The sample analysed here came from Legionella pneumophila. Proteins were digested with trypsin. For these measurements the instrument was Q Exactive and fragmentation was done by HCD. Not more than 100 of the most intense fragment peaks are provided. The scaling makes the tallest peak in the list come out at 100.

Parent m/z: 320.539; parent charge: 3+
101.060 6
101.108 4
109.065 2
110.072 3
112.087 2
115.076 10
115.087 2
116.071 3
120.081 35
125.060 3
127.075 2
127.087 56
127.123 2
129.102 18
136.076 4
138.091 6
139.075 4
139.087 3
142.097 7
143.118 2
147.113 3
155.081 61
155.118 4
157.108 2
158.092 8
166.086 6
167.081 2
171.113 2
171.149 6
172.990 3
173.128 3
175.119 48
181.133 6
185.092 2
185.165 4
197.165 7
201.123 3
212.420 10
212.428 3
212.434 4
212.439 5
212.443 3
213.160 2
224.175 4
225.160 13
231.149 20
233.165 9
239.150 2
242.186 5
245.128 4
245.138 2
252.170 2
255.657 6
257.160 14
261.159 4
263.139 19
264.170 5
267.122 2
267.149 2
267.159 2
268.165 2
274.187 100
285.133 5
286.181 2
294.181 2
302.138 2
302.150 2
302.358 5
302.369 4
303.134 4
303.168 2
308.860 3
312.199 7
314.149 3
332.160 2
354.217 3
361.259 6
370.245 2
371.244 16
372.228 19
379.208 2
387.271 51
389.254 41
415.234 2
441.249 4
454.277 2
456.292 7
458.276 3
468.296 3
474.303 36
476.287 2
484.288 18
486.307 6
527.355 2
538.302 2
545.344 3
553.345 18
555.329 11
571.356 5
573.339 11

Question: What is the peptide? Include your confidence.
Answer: KLFPSIVR
Estimated probability: 99%
Alternative assignments: none in contention

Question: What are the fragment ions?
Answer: 101.108 (a(1)); 112.087 (immonium R-NH3); 120.081 (immonium F); 157.108 (y(1)-H2O); 158.092 (y(1)-NH3); 167.081 (internal PS-H2O); 173.128 (internal SI-CO); 175.119 (y(1)); 185.092 (internal PS); 185.165 (internal IV-CO); 201.123 (internal SI); 213.160 (internal IV); 224.175 (b(2)-H2O); 225.160 (b(2)-NH3); 233.165 (internal LF-CO); 242.186 (b(2)); 245.128 (internal FP); 257.160 (y(2)-NH3); 261.159 (internal LF); 274.187 (y(2)); 286.181 (y(5) 2+); 314.149 (internal FPS-H2O); 332.160 (internal FPS); 361.259 (a(3)); 370.245 (y(3)-NH3); 371.244 (b(3)-H2O); 372.228 (b(3)-NH3); 387.271 (y(3)); 389.254 (b(3)); 456.292 (y(4)-H2O); 468.296 (b(4)-H2O); 474.303 (y(4)); 486.307 (b(4)); 545.344 (a(5)); 553.345 (y(5)-H2O); 555.329 (b(5)-H2O); 571.356 (y(5)); 573.339 (b(5))

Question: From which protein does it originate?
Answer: Efflux RND transporter permease subunit (O6C86_09750, A0AAP3HE87), residues 301 to 308 (not unique: other genes encoding it, 5).

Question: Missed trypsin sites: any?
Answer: Cleavage was missed after K1, for a total of 1.

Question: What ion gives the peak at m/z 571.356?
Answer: The annotation at m/z 571.356 is y(5), which stands for the last 5 residues (PSIVR), charge 1+.

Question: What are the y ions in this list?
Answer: y1, y2, y3, y4 and y5.